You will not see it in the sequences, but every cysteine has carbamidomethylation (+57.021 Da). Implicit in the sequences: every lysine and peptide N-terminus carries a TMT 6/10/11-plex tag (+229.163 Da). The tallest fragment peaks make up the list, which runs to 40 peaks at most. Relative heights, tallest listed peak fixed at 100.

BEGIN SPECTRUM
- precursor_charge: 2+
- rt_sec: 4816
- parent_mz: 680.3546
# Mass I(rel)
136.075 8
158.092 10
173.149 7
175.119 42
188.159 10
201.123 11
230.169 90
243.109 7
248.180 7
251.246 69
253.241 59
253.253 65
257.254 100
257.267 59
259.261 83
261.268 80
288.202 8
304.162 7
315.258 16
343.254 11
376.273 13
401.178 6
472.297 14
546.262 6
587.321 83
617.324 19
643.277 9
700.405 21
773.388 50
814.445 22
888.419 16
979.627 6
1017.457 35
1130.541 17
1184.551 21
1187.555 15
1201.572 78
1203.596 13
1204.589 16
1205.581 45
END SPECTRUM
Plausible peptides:
- IEDINQNER - 99%
Mods: only the fixed ones
Elemental formula: C53[13C]4H95N16[15N]O21
Calculated monoisotopic mass: 1358.6993 Da
Explained intensity: 35%
Backbone bonds with an ion: 7 of 8
Protein's organism: Mytilus galloprovincialis
Neutral mass: 1358.695 Da
Stretches of unproven order: Q6-N7
Peaks accounted for: 158.09 is y1-NH3+ | 175.12 is y1+ | 230.17 is cleaved tag | 304.16 is y2+ | 315.26 is a1+ | 343.25 is b1+ | 401.18 is y3-NH3+ | 472.30 is b2+ | 546.26 is y4+ | 587.32 is b3+ | 643.28 is y5-NH3+ | 700.41 is b4+ | 773.39 is y6+ | 814.45 is b5+ | 888.42 is y7+ | 1017.46 is y8+

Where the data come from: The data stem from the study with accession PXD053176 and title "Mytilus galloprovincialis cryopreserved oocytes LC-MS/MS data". The material is from Mytilus galloprovincialis. The sample: material: oocytes; multiplexed conditions: seawater control, DMSO 1.5 M, ethylene glycol 1.5 M, each cryoprotectant with flash freezing or monitored slow freezing; fraction: 1. The protease used was trypsin. The measurements were made on LTQ Orbitrap Elite.